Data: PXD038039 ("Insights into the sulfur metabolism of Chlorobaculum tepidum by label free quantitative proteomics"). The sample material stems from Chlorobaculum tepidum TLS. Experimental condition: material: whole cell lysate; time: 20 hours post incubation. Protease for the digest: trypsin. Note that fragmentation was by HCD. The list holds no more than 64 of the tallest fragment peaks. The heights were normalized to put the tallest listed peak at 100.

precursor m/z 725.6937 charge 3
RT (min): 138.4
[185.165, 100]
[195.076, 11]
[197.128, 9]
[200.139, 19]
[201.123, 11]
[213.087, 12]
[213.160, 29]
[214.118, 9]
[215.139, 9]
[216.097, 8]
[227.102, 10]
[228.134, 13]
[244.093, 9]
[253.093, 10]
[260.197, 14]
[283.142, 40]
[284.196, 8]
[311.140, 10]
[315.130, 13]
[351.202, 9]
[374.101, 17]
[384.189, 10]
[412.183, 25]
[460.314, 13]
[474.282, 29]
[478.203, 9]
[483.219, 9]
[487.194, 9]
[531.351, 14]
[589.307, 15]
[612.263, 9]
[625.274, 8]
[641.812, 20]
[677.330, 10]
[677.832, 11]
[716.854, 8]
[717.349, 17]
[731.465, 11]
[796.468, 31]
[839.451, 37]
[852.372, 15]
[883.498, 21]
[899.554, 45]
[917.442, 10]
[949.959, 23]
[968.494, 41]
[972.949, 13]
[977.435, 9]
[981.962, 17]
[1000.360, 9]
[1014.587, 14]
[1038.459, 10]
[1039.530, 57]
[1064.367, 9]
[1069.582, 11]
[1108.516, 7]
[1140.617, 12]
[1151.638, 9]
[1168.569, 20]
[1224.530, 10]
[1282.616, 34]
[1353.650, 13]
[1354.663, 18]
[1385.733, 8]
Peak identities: 260.197 y2, 460.314 y4, 531.351 y5, 731.465 y7, 899.554 y9, 1014.587 y10, 1151.638 y11, 1385.733 y13, 917.442 y17^2, 981.962 y18^2, 213.160 b2, 949.959 y18-CH4SO^2, 972.949 y18-H2O^2, 185.165 a2, 487.194 internal DFSH
Best hit: VIEM[Oxidation]DADFSHDPASIASLIK (99%)
PTMs: oxidation on M4; Molecular formula: C95H151N23O33S; Monoisotopic mass: 2174.0565 Da; Mass error: +1.3 ppm; Explained intensity: 30%; Protein's organism: Chlorobaculum tepidum; Precursor neutral mass: 2174.059 Da; Order not shown by the fragments: V1-I2, M4-D7, F8-S9, P12-A13, S14-I15, S17-L18, I19-K20
Probable second peptide in the scan: FYAWSPPAVSLGR, 2+, precursor 725.88. Ions: 311.140 b2, 796.468 y8, 883.498 y9, 1069.582 y10, 1140.617 y11